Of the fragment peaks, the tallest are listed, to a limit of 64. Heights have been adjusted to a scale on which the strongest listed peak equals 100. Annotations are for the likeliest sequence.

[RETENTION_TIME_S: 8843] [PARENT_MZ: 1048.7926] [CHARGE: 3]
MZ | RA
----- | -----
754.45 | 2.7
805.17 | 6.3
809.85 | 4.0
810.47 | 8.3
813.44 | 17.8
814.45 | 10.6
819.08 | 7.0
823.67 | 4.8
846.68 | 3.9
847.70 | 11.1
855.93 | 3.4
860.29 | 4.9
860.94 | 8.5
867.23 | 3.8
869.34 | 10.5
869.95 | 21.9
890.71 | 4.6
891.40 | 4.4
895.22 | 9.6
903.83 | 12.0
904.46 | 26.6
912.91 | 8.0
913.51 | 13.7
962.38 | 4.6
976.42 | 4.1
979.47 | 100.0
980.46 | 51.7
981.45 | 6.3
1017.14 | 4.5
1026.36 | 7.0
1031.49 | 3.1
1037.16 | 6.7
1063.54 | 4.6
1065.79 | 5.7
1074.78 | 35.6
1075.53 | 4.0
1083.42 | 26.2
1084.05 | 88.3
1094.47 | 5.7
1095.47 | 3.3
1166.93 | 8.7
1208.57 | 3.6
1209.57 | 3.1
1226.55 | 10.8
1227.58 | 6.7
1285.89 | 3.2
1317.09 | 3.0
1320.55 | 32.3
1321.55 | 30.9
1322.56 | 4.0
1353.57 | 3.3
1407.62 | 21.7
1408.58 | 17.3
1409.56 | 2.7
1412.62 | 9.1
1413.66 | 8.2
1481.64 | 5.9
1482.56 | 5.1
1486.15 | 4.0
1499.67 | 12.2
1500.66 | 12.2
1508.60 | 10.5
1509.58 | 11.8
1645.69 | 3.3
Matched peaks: y8 979.47; y9 1094.47; y11 1320.55; y12 1407.62; y13 1508.60; y14 1645.69; y19++ 1166.93; b5 813.44; b6 976.42; b7 1063.54; b8 1226.55; b9 1412.62; b10 1499.67; b12++ 869.34; b13++ 912.91; b16++ 1083.42; y8-NH3 962.38; b8-H2O 1208.57; b10-H2O 1481.64; b13-H2O++ 903.83; b16-H2O++ 1074.78; b5 13C 814.45; y8 13C 980.46; y9 13C 1095.47; b8-H2O 13C 1209.57; b8 13C 1227.58; y11 13C 1321.55; y12 13C 1408.58; b9 13C 1413.66; b10-H2O 13C 1482.56; b10 13C 1500.66; y13 13C 1509.58
Top hit: (+229.16)-SFSFDYSYWSHTSPEDPC(+57.02)FASQNR (99%)
Modifications: a TMT 6/10/11-plex tag on the N-terminus and carbamidomethylation on C18 | Chemical formula: C138[13C]4H191N34[15N]O45S | Bonds covered: 11 of 23 | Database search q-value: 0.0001 | Source protein: Kinesin-like protein KIF1B (KIF1B, O60333) | Residues: 49-72 | Taxon: Homo sapiens | Residues whose order the peaks leave open: S1-D5, P14-E15, P17-R24

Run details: The sample analysed here came from Homo sapiens. The sample: run type: fraction series; strain: Jurkat; material: cells; health: T-cell acute lymphoblastic leukemia cell line; time: 4 hours; tmt channels: vehicle (DMSO) x3, ALV1 1 µM, ALV2 1 µM; fraction: 3. Proteins were cut into peptides with trypsin. Fragment spectra were generated by CID and measured on Orbitrap Fusion Lumos. MS2 resolution: low (0.5 m/z tolerance).